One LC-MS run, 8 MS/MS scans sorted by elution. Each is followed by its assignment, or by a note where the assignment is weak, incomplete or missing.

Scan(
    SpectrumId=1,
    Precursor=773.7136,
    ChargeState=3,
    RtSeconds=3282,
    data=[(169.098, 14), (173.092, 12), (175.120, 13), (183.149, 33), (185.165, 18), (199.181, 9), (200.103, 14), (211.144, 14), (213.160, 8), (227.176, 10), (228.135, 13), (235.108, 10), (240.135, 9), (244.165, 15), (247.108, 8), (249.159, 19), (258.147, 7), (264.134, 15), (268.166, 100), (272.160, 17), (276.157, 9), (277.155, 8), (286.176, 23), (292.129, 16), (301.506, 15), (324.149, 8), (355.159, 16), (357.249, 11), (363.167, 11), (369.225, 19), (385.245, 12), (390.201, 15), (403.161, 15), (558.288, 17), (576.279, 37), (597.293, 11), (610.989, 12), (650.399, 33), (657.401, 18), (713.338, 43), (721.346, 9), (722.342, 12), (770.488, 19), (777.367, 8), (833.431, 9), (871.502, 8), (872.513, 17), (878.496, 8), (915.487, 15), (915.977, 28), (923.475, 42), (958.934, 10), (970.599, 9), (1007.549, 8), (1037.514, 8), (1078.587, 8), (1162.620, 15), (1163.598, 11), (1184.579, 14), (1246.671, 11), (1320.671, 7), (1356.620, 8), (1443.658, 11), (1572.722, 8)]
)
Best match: ATLVQYAGASGDFNPIHWNEK picked at isotope +1
Chance of being right: 0.99
Competing matches: none found
Annotation: 276.157 y2 | 390.201 y3 | 576.279 y4 | 713.338 y5 | 923.475 y7 | 1037.514 y8 | 1184.579 y9 | 1356.620 y11 | 1443.658 y12 | 722.342 y12 2+ | 173.092 b2 | 286.176 b3 | 385.245 b4 | 258.147 y2-H2O | 777.367 y14-H2O 2+ | 958.934 y17-NH3 2+ | 268.166 b3-H2O | 357.249 a4 | 200.103 internal AGA | 292.129 internal YAG | 363.167 internal QYA

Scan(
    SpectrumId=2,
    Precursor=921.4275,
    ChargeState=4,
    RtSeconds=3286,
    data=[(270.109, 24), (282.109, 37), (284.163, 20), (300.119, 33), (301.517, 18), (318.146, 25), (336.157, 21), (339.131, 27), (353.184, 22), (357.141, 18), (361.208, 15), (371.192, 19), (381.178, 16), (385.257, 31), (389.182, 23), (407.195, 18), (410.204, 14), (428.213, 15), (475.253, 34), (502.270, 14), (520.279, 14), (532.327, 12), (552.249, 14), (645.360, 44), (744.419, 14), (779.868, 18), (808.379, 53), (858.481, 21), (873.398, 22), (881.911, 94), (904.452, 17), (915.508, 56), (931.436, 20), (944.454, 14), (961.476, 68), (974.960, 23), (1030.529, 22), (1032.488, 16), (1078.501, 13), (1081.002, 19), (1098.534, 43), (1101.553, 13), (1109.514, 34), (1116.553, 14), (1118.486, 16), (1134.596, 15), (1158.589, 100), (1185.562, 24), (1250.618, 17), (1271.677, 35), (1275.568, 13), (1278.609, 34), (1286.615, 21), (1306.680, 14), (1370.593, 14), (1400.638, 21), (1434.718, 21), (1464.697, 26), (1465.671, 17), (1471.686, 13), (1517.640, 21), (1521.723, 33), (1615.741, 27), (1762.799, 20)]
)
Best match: LSTSGTFIHGNYWGPDSVFGSANTSHGC(+57.02)VGLNDVK picked at isotope +1
Chance of being right: 0.65
Competing matches: LSTSGTFIHGN(+0.98)YWGPDSVFGSANTSHGC(+57.02)VGLNDVK [0.25]
A deamidated peptide is hard to tell from a heavier isotope of the unmodified one.
Annotation for the first candidate: 361.208 y3 | 475.253 y4 | 645.360 y6 | 744.419 y7 | 904.452 y8 | 961.476 y9 | 1098.534 y10 | 1185.562 y11 | 1286.615 y12 | 1400.638 y13 | 1471.686 y14 | 779.868 y15 2+ | 1615.741 y16 | 808.379 y16 2+ | 1762.799 y17 | 881.911 y17 2+ | 931.436 y18 2+ | 974.960 y19 2+ | 1032.488 y20 2+ | 1081.002 y21 2+ | 1109.514 y22 2+ | 1278.609 b12 | 1464.697 b13 | 1521.723 b14 | 944.454 y9-NH3 | 873.398 y17-NH3 2+ | 1275.568 y24-NH3 2+ | 284.163 b3-H2O | 371.192 b4-H2O | 428.213 b5-H2O | 1250.618 a12 | 270.109 internal GPD | 282.109 internal PDS-H2O | 300.119 internal PDS | 357.141 internal GPDS

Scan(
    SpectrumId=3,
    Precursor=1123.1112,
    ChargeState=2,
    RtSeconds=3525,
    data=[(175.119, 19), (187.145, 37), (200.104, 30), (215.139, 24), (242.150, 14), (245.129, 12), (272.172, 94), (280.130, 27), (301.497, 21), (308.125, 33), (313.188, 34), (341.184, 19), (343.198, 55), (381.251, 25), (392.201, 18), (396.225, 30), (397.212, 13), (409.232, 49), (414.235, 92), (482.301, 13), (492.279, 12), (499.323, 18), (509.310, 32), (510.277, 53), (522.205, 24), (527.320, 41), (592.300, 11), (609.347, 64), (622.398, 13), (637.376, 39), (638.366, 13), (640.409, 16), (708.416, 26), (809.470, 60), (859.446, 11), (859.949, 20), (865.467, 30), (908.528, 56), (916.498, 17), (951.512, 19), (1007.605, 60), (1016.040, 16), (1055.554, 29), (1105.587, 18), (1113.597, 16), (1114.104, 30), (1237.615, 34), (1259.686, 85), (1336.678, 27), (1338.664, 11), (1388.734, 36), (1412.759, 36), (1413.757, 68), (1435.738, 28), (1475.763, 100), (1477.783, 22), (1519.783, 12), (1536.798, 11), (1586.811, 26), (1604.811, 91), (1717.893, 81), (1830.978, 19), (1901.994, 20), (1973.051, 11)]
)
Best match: TLQALLESEHDVVTVVTHPR picked at isotope +1
Chance of being right: 0.99
Competing matches: none found
Annotation: 175.119 y1 | 272.172 y2 | 409.232 y3 | 510.277 y4 | 609.347 y5 | 708.416 y6 | 809.470 y7 | 908.528 y8 | 1007.605 y9 | 1259.686 y11 | 1388.734 y12 | 1475.763 y13 | 1604.811 y14 | 1717.893 y15 | 859.446 y15 2+ | 1830.978 y16 | 1901.994 y17 | 951.512 y17 2+ | 215.139 b2 | 343.198 b3 | 414.235 b4 | 527.320 b5 | 640.409 b6 | 1237.615 b11 | 1336.678 b12 | 1435.738 b13 | 1536.798 b14 | 1973.051 b18 | 392.201 y3-NH3 | 1586.811 y14-H2O | 396.225 b4-H2O | 397.212 b4-NH3 | 509.310 b5-H2O | 622.398 b6-H2O | 1519.783 b14-NH3 | 187.145 a2 | 499.323 a5 | 1113.597 parent-H2O 2+ | 1114.104 parent-NH3 2+ | 200.104 internal QA | 242.150 internal LQ | 313.188 internal LQA | 859.949 y15 2+ 13C

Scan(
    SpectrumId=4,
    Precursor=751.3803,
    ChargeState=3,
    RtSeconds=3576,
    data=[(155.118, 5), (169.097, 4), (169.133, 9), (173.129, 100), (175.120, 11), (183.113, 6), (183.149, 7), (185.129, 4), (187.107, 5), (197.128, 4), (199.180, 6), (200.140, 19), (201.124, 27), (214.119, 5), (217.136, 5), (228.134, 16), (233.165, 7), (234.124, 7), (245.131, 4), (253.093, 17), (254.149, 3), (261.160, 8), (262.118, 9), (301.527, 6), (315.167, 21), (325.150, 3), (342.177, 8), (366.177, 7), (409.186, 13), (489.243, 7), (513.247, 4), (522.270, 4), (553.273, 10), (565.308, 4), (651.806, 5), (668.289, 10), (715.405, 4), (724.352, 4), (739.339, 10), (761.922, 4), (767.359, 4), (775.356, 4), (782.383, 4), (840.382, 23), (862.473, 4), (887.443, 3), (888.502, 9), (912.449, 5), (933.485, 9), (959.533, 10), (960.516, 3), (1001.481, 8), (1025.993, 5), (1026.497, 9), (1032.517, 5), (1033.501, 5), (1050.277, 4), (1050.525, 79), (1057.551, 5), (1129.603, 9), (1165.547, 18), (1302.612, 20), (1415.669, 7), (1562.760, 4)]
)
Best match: TVNINFFIHDPITGEQYSR picked at isotope +1
Chance of being right: 0.99
Competing matches: none found
Annotation: 175.120 y1 | 553.273 y4 | 739.339 y6 | 840.382 y7 | 1050.525 y9 | 1165.547 y10 | 1302.612 y11 | 651.806 y11 2+ | 1562.760 y13 | 912.449 y15 2+ | 1025.993 y17 2+ | 201.124 b2 | 315.167 b3 | 1032.517 y9-H2O | 1033.501 y9-NH3 | 183.113 b2-H2O | 173.129 a2 | 200.140 internal NI-CO | 214.119 internal VN | 228.134 internal NI | 233.165 internal FI-CO | 234.124 internal NF-CO | 253.093 internal HD | 261.160 internal FI | 262.118 internal NF | 342.177 internal NIN | 366.177 internal IHD | 409.186 internal NFF | 489.243 internal NINF | 513.247 internal FIHD | 522.270 internal INFF | 1026.497 y17 2+ 13C

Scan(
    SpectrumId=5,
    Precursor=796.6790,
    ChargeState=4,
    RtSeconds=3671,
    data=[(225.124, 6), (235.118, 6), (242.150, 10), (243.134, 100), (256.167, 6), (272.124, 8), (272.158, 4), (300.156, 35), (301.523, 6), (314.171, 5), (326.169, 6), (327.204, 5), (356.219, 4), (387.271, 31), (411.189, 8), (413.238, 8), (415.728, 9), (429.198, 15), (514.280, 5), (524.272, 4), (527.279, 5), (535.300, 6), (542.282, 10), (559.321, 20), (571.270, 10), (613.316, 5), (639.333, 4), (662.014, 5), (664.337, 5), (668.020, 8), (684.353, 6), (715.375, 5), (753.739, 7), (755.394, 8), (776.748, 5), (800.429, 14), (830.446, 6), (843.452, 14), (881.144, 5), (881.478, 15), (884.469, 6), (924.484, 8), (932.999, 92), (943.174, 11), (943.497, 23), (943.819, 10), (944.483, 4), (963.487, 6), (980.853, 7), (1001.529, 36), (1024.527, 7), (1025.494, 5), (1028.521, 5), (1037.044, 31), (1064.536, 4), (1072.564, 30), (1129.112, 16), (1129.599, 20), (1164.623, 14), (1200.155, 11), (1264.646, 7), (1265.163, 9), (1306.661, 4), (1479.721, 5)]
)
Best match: IELGEIEAALAAHPSVAQAAVVPDRDGDIVR picked at isotope +1
Chance of being right: 0.99
Competing matches: none found
Annotation: 387.271 y3 | 559.321 y5 | 830.446 y7 | 415.728 y7 2+ | 884.469 y17 2+ | 932.999 y18 2+ | 1001.529 y19 2+ | 668.020 y19 3+ | 1037.044 y20 2+ | 1072.564 y21 2+ | 715.375 y21 3+ | 1129.112 y22 2+ | 1164.623 y23 2+ | 776.748 y23 3+ | 1200.155 y24 2+ | 800.429 y24 3+ | 843.452 y25 3+ | 881.144 y26 3+ | 943.174 y28 3+ | 980.853 y29 3+ | 243.134 b2 | 356.219 b3 | 413.238 b4 | 542.282 b5 | 1024.527 y9-H2O | 1025.494 y9-NH3 | 924.484 y18-NH3 2+ | 1028.521 y20-NH3 2+ | 225.124 b2-H2O | 524.272 b5-H2O | 235.118 internal HP | 242.150 internal AAV | 256.167 internal AAL | 272.124 internal EAA | 300.156 internal ELG | 314.171 internal IEA | 327.204 internal AALA | 429.198 internal ELGE | 881.478 y26 3+ 13C

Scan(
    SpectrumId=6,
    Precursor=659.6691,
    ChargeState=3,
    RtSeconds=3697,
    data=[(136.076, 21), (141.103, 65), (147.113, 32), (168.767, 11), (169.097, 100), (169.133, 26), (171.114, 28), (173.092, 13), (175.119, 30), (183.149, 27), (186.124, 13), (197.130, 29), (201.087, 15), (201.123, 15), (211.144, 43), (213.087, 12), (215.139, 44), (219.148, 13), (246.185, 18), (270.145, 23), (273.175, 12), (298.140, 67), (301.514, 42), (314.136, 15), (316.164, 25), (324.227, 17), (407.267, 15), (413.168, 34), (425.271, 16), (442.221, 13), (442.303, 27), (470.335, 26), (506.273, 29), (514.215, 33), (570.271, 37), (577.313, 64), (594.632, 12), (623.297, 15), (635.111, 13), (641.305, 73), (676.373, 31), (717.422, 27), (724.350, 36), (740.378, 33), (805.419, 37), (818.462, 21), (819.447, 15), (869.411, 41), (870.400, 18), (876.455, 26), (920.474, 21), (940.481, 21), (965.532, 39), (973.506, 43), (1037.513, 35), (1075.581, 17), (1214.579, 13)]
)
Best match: TPDAEPLLTPAEVATM(+15.99)FR picked at isotope +2
Chance of being right: 0.99
Competing matches: none found
Annotation: 175.119 y1 | 570.271 y4 | 641.305 y5 | 740.378 y6 | 869.411 y7 | 1037.513 y9 | 314.136 b3 | 514.215 b5 | 724.350 b7 | 506.273 y4-CH4SO | 577.313 y5-CH4SO | 623.297 y5-H2O | 676.373 y6-CH4SO | 805.419 y7-CH4SO | 876.455 y8-CH4SO | 973.506 y9-CH4SO | 920.474 b9-H2O | 171.114 a2 | 270.145 internal TPA | 298.140 internal AEP | 324.227 internal PLL | 413.168 internal PDAE

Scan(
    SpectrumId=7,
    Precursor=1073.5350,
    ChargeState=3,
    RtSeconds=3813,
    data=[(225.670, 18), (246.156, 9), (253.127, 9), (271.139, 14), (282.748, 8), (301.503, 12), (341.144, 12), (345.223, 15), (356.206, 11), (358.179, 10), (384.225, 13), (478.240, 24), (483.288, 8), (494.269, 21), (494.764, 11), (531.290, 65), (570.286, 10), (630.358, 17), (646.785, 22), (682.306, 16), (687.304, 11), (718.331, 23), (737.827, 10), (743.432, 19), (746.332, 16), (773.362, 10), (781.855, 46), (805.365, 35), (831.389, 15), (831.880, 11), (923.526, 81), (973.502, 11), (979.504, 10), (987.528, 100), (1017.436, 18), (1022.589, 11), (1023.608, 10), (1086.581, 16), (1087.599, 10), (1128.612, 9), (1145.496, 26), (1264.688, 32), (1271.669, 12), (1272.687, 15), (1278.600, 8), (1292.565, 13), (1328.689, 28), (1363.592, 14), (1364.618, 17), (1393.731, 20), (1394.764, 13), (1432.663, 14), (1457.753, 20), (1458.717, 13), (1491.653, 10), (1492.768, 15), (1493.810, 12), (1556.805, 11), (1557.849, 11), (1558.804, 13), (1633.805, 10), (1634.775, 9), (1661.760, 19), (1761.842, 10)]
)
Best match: RAQSSGMSPDQFAQAVVEGGQVPM(+15.99)LVGEVAR picked at isotope +1
Chance of being right: 0.99
Competing matches: none found
Annotation: 246.156 y2 | 345.223 y3 | 531.290 y5 | 630.358 y6 | 743.432 y7 | 987.528 y9 | 494.269 y9 2+ | 1086.581 y10 | 1271.669 y12 | 1328.689 y13 | 1457.753 y14 | 1556.805 y15 | 356.206 b3 | 718.331 b7 | 805.365 b8 | 1017.436 b10 | 1145.496 b11 | 1292.565 b12 | 646.785 b12 2+ | 1363.592 b13 | 682.306 b13 2+ | 1491.653 b14 | 746.332 b14 2+ | 781.855 b15 2+ | 1661.760 b16 | 831.389 b16 2+ | 923.526 y9-CH4SO | 1393.731 y14-CH4SO | 737.827 b14-NH3 2+ | 271.139 internal AQA | 341.144 internal PDQ | 358.179 internal PM(+15.99)L | 687.304 internal PDQFAQ

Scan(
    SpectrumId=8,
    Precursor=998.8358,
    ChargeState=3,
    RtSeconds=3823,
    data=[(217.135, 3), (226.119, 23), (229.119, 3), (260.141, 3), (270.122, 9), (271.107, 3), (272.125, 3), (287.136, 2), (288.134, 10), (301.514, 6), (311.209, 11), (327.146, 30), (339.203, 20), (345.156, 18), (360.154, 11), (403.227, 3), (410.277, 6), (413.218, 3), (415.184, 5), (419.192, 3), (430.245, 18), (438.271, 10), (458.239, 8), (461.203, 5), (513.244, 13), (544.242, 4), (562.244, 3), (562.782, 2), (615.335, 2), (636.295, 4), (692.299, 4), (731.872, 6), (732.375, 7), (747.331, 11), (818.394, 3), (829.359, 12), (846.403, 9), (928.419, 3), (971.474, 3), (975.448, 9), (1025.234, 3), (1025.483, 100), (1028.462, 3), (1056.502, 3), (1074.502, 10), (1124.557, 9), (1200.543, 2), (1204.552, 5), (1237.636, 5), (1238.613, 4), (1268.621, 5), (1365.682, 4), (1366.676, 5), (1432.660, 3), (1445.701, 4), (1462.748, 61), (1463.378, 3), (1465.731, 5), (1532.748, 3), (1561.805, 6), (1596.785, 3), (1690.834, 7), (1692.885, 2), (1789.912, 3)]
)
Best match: WTGLPFDTTGQVEVPGALVPVHC(+57.02)EVER picked at isotope +1
Chance of being right: 0.99
Competing matches: none found
Annotation: 403.227 y3 | 692.299 y5 | 829.359 y6 | 415.184 y6 2+ | 928.419 y7 | 1025.483 y8 | 513.244 y8 2+ | 1124.557 y9 | 562.782 y9 2+ | 1237.636 y10 | 1365.682 y12 | 1462.748 y13 | 731.872 y13 2+ | 1561.805 y14 | 1690.834 y15 | 1789.912 y16 | 1268.621 y23 2+ | 288.134 b2 | 345.156 b3 | 458.239 b4 | 1204.552 b11 | 1432.660 b13 | 287.136 y2-NH3 | 1445.701 y13-NH3 | 270.122 b2-H2O | 327.146 b3-H2O | 260.141 a2 | 430.245 a4 | 226.119 internal PGA | 229.119 internal VE | 339.203 internal PGAL | 360.154 internal PFD | 438.271 internal PGALV | 461.203 internal PFDT | 562.244 internal PFDTT | 732.375 y13 2+ 13C | 1366.676 y12 13C

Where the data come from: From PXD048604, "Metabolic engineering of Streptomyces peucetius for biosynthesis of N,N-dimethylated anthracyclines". Source organism: Streptomyces peucetius subsp. caesius. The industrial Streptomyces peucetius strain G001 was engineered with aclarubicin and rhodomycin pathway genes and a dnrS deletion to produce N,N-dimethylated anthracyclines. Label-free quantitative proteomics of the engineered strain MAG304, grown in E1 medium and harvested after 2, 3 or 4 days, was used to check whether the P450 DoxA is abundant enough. Enzymatic digestion was performed using trypsin. The peptide ions were fragmented by HCD; the mass spectrometer was Q Exactive HF.